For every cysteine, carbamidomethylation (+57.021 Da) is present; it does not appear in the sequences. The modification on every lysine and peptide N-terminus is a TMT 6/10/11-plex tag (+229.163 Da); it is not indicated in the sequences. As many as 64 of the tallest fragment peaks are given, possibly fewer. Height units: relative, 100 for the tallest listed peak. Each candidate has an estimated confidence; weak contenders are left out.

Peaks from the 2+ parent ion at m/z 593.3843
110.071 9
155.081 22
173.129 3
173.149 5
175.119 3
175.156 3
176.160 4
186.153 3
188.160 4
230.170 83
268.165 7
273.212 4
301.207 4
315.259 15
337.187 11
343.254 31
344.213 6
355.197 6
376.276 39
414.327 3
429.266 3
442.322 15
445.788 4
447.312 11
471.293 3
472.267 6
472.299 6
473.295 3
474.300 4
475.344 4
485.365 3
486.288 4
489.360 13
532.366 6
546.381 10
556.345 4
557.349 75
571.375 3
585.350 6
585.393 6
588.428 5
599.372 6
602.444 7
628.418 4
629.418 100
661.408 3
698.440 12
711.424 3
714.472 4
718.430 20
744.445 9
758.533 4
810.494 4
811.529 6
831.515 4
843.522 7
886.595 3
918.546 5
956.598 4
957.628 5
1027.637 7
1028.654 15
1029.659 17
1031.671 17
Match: LVDPGVK [0.99]
Formula: C49[13C]8H98N10[15N]2O14
Share of listed intensity explained: 57%
Neutral mass: 1184.754 Da
Residues the ladder does not order: none
Annotation:
629.418  y4
230.170  whole tag
557.349  b3
376.276  y1
343.254  b1
155.081  int. PG
315.259  a1
442.322  b2
744.445  y5
843.522  y6
532.366  y3
810.494  b6
475.344  y2
711.424  b5
414.327  a2

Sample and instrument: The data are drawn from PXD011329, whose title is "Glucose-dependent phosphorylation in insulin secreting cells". Sample species: Rattus norvegicus. Recorded for this sample: strain: INS-1E; material: cell lysate; medium: Krebs-Ringer bicarbonate HEPES buffer; multiplexed conditions: high glucose 16.7 mM and low glucose 2.5 mM at 5, 30 and 60 min. Proteins were subjected to digestion with trypsin. Instrument = LTQ Orbitrap Elite.